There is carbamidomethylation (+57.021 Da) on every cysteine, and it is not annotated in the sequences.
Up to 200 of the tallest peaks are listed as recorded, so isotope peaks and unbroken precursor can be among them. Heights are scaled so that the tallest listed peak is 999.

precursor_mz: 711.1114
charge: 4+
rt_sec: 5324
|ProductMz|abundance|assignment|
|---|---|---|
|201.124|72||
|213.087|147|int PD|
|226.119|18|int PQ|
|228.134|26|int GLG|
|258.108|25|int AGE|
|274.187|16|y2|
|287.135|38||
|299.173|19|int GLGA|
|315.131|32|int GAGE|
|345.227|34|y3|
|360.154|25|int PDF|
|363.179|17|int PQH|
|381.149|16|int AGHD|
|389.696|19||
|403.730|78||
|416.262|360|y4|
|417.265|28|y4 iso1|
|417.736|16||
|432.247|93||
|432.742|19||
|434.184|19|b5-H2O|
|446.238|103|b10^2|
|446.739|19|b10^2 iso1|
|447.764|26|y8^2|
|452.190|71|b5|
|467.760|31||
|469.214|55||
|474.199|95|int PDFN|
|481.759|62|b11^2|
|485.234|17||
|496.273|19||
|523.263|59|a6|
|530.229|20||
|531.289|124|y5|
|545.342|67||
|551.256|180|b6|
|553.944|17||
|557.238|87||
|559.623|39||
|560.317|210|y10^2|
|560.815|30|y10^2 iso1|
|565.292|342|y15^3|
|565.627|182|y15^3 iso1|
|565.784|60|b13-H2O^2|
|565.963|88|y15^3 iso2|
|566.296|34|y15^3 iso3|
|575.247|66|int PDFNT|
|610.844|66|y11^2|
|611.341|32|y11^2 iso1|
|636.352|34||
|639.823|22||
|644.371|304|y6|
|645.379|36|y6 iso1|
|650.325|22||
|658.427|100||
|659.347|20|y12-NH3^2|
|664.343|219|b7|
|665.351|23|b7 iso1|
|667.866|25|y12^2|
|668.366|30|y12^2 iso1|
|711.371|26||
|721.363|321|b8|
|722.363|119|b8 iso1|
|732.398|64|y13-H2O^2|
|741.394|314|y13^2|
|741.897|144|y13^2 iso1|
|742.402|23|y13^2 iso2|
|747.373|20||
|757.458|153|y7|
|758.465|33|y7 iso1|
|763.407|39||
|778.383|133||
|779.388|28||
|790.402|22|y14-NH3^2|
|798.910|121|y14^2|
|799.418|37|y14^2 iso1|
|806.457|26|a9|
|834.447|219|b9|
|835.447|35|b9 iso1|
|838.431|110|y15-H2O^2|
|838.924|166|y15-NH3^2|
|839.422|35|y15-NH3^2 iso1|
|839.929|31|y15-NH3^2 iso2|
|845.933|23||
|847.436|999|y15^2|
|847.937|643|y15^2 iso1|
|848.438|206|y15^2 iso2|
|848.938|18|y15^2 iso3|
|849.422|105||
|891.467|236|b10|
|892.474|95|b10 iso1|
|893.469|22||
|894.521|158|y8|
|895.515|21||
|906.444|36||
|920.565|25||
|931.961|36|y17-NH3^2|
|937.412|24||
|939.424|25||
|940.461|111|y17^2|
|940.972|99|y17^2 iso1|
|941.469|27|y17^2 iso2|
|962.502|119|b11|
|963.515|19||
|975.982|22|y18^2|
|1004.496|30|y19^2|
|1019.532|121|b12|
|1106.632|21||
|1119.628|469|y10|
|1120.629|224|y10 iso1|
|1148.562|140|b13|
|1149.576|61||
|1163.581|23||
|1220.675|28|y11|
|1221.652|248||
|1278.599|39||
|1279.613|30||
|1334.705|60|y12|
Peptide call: AAGHDVIGLGAGEPDFNTPQHIIDAAVR
Assignment confidence: high
Calculated mass: 2840.4206 Da; Share of listed intensity explained: 83%; Bond coverage: 21 of 27; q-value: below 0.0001; Species: Bacillus subtilis; Precursor neutral mass: 2840.416 Da

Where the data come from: The study covers Escherichia coli and Bacillus subtilis subsp. subtilis 6051-HGW. The sample: strain: ATCC 6051; material: cells; medium: Bacillus minimal medium with glucose; treatment: glucose-2-13C labeling; dose: 0% 13C2 glucose (natural abundance). The digesting enzyme was trypsin. Precursors were fragmented using HCD; instrument: Q Exactive Plus.